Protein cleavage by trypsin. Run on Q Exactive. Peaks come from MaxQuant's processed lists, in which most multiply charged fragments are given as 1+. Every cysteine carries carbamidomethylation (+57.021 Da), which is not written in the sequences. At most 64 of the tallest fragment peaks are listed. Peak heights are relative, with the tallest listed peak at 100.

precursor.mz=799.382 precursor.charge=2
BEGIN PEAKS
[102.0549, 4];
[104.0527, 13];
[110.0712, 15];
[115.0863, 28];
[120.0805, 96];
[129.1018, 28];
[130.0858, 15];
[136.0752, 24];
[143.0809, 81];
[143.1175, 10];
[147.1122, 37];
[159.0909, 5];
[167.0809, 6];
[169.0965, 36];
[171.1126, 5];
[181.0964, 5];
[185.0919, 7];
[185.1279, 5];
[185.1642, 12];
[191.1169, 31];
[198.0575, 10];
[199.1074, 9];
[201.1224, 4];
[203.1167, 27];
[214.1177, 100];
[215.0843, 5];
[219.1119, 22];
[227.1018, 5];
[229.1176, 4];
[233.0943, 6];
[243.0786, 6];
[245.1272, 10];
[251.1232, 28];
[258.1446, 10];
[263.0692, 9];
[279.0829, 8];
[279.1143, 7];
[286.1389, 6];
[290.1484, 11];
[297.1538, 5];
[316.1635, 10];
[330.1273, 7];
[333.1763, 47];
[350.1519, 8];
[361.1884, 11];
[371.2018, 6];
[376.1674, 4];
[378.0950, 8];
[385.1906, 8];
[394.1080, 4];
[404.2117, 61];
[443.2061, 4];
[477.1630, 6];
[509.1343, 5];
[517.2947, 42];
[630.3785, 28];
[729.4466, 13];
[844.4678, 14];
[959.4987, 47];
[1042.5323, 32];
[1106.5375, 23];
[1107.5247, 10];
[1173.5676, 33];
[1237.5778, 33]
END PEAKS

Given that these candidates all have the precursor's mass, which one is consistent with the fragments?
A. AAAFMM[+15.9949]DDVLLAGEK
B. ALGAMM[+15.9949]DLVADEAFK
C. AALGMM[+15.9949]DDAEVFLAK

AAAFMM[+15.9949]DDVLLAGEK, option A.

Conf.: firm, 98%
What each peak is:
y1: 147.11
y3: 333.18
y4: 404.21
y5: 517.29
y6: 630.38
y7: 729.45
y8: 844.47
y9: 959.50
y10: 1106.54
y11: 1237.58
b2: 143.08
b3: 214.12
b4: 361.19
y1-H2O: 129.10
y1-NH3: 130.09
y2-H2O: 258.14
y10-CH4SO: 1042.53
a2: 115.09
internal LA: 185.13
internal AF-CO: 191.12
internal AF: 219.11
internal M[+15.9949]D: 263.07
internal MM[+15.9949]: 279.08
internal FM: 279.11
internal AAF: 290.15
internal DDV: 330.13
internal AFM: 350.15
internal M[+15.9949]DD: 378.10
internal MM[+15.9949]D: 394.11
internal M[+15.9949]DDV: 477.16
internal MM[+15.9949]DD: 509.13
Imm-E: 102.05
Imm-M: 104.05
Imm-F: 120.08